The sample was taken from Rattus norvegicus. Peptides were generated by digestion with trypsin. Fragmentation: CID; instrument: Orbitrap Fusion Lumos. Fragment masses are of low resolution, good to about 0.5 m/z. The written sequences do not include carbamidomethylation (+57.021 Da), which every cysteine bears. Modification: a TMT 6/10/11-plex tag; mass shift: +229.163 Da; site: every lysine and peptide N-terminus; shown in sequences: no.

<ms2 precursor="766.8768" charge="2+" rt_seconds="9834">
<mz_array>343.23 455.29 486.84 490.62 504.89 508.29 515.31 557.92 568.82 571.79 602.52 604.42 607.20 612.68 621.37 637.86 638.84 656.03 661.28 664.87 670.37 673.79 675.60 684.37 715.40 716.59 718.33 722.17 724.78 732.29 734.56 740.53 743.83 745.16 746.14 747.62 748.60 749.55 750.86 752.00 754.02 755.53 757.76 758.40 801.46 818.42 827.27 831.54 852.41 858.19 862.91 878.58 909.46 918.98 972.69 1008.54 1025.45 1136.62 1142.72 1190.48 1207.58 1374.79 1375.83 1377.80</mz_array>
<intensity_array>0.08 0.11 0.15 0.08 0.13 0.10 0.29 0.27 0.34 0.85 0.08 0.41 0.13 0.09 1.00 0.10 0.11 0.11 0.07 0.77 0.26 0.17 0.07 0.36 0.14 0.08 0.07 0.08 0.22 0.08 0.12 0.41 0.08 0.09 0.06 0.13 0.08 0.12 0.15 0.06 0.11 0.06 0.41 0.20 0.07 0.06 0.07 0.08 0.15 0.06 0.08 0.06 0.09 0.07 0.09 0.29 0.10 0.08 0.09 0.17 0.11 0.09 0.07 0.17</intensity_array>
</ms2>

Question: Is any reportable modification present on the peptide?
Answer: No, there is none to report.

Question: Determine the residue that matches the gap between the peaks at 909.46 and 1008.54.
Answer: It works out to 99.08, which fits valine (V) (residue mass 99.07).

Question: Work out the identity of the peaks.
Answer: 343.23 is b1, 455.29 is b6++, 504.89 is b7++, 568.82 is b8++, 604.42 is b9++, 607.20 is y5-NH3, 684.37 is b10++, 715.40 is b4, 716.59 is b4 isotope, 757.76 is p-H2O++, 801.46 is y7-NH3, 818.42 is y7, 852.41 is b5, 909.46 is b6, 1008.54 is b7, 1136.62 is b8, 1190.48 is y10, 1207.58 is b9

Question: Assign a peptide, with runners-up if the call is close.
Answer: LWADHGVQACF
Confidence in the match: confident, 99%